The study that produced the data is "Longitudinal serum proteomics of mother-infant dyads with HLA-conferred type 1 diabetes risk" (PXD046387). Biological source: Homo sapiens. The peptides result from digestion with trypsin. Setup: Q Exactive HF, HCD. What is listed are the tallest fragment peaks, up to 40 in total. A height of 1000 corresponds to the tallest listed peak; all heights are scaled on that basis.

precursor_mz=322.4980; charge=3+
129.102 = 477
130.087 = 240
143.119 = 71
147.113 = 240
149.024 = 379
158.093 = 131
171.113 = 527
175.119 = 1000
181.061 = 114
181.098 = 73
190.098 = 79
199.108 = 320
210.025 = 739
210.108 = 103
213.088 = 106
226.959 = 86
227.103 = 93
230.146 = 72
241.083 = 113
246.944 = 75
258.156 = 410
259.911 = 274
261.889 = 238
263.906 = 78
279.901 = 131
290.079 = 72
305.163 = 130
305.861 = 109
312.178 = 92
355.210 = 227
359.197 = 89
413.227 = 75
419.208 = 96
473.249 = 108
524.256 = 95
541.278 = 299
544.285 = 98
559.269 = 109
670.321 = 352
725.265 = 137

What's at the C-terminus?
Arginine, i.e. R.

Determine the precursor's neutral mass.
(m/z − 1.00728) × 3 = 964.472 Da.

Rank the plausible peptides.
{"PTPEQTHR": "99%"}

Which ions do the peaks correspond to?
175.12 is y1 +R, 312.18 is y2 +H, 413.23 is y3 +T, 199.11 is b2 +PT, 158.09 is y1-NH3, 524.26 is y4-NH3, 181.10 is b2-H2O, 171.11 is a2